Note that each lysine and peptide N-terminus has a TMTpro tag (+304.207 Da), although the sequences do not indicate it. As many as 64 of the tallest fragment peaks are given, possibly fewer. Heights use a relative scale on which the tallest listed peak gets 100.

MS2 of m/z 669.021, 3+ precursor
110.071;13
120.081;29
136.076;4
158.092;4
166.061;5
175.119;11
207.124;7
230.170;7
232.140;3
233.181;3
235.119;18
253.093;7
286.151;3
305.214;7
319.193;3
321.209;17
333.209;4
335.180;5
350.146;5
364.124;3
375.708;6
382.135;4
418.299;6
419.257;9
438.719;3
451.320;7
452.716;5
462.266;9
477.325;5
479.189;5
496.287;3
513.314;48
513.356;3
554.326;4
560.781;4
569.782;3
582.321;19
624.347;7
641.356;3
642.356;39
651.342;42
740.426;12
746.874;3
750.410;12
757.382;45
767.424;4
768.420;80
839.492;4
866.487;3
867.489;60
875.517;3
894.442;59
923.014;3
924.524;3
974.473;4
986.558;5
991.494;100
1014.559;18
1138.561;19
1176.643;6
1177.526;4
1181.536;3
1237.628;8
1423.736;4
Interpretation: NYSVVFPHDEPLAGR - near certain
Intensity explained: 87%; Protein: Sarcosine dehydrogenase, mitochondrial (Sardh, Q99LB7); Protein's organism: Mus musculus; Order not fixed by the main ion series: S3-V4, P11-A13
Assignments: [(175.119, "y1"), (232.140, "y2"), (513.314, "y5"), (642.356, "y6"), (757.382, "y7"), (894.442, "y8"), (991.494, "y9"), (1138.561, "y10"), (569.782, "y10++"), (1237.628, "y11"), (1423.736, "y13"), (419.257, "b1"), (582.321, "b2"), (768.420, "b4"), (867.489, "b5"), (1014.559, "b6"), (746.874, "b10++"), (158.092, "y1-NH3"), (286.151, "y3-NH3"), (496.287, "y5-NH3"), (624.347, "y6-H2O"), (438.719, "y8-H2O++"), (974.473, "y9-NH3"), (560.781, "y10-H2O++"), (651.342, "b3-H2O"), (750.410, "b4-H2O"), (554.326, "a2"), (641.356, "a3"), (740.426, "a4"), (839.492, "a5"), (986.558, "a6"), (207.124, "int. PH-CO"), (235.119, "int. PH"), (253.093, "int. HD"), (350.146, "int. PHD"), (364.124, "int. HDE-H2O"), (382.135, "int. HDE"), (479.189, "int. PHDE"), (110.071, "imm(H)"), (120.081, "imm(F)"), (136.076, "imm(Y)"), (305.214, "intact tag")]

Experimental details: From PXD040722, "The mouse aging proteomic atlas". Origin (species): Mus musculus. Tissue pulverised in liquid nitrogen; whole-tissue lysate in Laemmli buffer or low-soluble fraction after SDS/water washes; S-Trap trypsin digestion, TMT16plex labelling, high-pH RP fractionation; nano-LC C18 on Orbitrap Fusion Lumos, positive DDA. Recorded for this sample: strain: C57BL/6J; genotype: wild type; mixed in run: ages 6, 15, 24 and 30 months. The peptides result from digestion with trypsin. MS/MS acquired on Orbitrap Fusion Lumos.